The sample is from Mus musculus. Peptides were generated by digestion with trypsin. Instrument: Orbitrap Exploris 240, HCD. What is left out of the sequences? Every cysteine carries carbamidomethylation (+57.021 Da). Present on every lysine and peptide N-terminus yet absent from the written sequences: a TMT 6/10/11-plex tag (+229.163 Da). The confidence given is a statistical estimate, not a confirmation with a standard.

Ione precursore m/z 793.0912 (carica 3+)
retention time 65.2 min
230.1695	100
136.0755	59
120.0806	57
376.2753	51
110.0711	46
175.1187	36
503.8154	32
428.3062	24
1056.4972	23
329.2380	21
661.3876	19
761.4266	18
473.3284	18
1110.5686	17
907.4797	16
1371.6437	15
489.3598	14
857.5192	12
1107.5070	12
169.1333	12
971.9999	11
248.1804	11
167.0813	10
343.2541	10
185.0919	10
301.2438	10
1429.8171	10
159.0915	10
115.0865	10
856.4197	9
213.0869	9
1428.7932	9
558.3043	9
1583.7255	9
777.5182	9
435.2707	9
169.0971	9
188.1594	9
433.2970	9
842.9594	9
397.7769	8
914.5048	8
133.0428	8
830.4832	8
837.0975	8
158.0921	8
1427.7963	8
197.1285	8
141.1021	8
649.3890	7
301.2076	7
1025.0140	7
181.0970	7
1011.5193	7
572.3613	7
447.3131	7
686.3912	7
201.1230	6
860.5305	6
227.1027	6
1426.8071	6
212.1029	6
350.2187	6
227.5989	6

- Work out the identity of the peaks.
  175.1187: y(1) +R, 435.2707: y(3) +LF, 856.4197: y(6) +YEE, 1056.4972: y(8) +AE, 1371.6437: y(11) +LSD, 1583.7255: y(13) +PD, 1025.0140: y(17)++, 329.2380: b(1) +V, 428.3062: b(2) +V, 397.7769: b(5)++ +PIR, 503.8154: b(7)++ +PD, 661.3876: b(10)++ +LSD, 761.4266: b(12)++ +AE, 842.9594: b(13)++ +Y, 907.4797: b(14)++ +E, 971.9999: b(15)++ +E, 158.0921: y(1)-NH3, 777.5182: b(5)-NH3, 301.2438: a(1), 169.1333: VP-CO internal, 185.0919: PD-CO internal, 197.1285: VP internal, 201.1230: LS internal, 213.0869: PD internal, 120.0806: imm F, 136.0755: imm Y, 230.1695: intact tag

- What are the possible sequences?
  1. VVPIRPDLSDAEYEELFR | high, 99%

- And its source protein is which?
  Gamma-glutamyl hydrolase (Ggh, Q9Z0L8), residues 70 to 87.

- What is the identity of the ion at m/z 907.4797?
  What appears at m/z 907.4797 is b(14)++, namely the first 14 residues (VVPIRPDLSDAEYE), charge 2+.

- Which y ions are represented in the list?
  y1, y3, y6, y8, y11, y13 and y17.

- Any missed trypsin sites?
  Missed sites: 0.